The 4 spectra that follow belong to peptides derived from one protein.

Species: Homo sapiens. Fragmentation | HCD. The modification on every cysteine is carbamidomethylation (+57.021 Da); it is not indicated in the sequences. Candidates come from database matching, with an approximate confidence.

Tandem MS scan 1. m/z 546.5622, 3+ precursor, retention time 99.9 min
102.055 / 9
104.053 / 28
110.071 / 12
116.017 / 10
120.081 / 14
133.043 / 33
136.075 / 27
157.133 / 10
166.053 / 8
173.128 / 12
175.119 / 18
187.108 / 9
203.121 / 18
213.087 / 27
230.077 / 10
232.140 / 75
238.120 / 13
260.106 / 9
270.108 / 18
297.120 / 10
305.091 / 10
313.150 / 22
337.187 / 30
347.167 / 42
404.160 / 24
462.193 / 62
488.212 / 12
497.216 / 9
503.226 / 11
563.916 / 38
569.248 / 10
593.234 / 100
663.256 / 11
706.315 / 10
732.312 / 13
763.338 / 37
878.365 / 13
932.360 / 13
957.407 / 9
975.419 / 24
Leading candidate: VSGCVCPDGLMDDGR
Match probability: 99%
Fragment ions:
  175.119 y1
  232.140 y2
  347.167 y3
  462.193 y4
  593.234 y5
  297.120 y5 2+
  706.315 y6
  763.338 y7
  878.365 y8
  975.419 y9
  488.212 y9 2+
  187.108 b2
  404.160 b4
  503.226 b5
  663.256 b6
  932.360 b9
  957.407 y9-H2O
  213.087 internal PD
  260.106 internal CV
  270.108 internal PDG
  305.091 internal SGC
  104.053 immonium M
  133.043 immonium C(cam)

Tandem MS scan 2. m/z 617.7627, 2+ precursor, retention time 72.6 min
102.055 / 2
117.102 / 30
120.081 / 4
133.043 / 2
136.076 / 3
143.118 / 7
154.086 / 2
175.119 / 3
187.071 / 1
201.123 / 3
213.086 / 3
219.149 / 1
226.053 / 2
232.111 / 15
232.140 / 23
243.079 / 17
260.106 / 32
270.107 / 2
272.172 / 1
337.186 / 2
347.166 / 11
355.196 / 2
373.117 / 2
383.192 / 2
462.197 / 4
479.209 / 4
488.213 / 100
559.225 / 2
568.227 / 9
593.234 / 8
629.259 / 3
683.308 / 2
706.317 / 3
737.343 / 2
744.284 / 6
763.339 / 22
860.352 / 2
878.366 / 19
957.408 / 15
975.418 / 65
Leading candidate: VCPDGLMDDGR
Match probability: 99%
Fragment ions:
  175.119 y1
  232.140 y2
  347.166 y3
  462.197 y4
  593.234 y5
  706.317 y6
  763.339 y7
  878.366 y8
  975.418 y9
  488.213 y9 2+
  568.227 y10 2+
  260.106 b2
  860.352 y8-H2O
  957.408 y9-H2O
  479.209 y9-H2O 2+
  559.225 y10-H2O 2+
  232.111 a2
  213.086 internal PD
  270.107 internal PDG
  373.117 internal CPD
  383.192 internal PDGL
  629.259 internal PDGLMD
  133.043 immonium C(cam)

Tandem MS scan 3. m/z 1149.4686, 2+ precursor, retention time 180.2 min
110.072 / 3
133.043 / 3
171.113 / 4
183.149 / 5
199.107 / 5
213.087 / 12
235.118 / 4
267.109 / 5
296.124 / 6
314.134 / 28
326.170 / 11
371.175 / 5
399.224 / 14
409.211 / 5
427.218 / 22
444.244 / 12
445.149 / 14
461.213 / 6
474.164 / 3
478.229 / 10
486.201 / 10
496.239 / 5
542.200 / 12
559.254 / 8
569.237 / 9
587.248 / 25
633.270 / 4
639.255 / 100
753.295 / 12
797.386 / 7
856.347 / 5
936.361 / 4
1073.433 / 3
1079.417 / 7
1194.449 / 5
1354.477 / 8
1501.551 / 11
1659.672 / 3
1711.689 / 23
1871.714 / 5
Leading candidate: TPDLCPIFCDYYNPPHEC
Match probability: 99%
Fragment ions:
  445.149 y3
  542.200 y4
  639.255 y5
  753.295 y6
  1079.417 y8
  1194.449 y9
  1354.477 y10
  1501.551 y11
  1711.689 y13
  856.347 y13 2+
  1871.714 y14
  936.361 y14 2+
  199.107 b2
  314.134 b3
  427.218 b4
  587.248 b5
  797.386 b7
  1659.672 b13
  296.124 b3-H2O
  409.211 b4-H2O
  569.237 b5-H2O
  171.113 a2
  399.224 a4
  559.254 a5
  213.087 internal PD
  235.118 internal PH
  267.109 internal HE
  326.170 internal PDL
  371.175 internal LCP
  461.213 internal PPHE
  486.201 internal PDLC
  633.270 internal PIFCD
  110.072 immonium H
  133.043 immonium C(cam)

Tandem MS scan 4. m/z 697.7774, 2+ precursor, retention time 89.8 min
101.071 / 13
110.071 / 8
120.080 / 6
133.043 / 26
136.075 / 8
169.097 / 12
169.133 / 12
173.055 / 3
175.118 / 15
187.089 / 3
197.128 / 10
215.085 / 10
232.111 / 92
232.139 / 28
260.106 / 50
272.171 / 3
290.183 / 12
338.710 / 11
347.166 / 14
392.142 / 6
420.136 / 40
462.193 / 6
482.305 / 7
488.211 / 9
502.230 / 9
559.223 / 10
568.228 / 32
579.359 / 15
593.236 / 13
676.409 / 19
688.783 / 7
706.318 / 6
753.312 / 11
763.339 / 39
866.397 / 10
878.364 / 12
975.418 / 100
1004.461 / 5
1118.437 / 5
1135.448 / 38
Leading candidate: CVCPDGLMDDGR
Match probability: 99%
Fragment ions:
  175.118 y1
  232.139 y2
  347.166 y3
  462.193 y4
  593.236 y5
  706.318 y6
  763.339 y7
  878.364 y8
  975.418 y9
  488.211 y9 2+
  1135.448 y10
  568.228 y10 2+
  260.106 b2
  420.136 b3
  559.223 y10-H2O 2+
  133.043 a1
  232.111 a2
  392.142 a3
  173.055 internal DG

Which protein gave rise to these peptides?
Mucin-2 (MUC2, Q02817).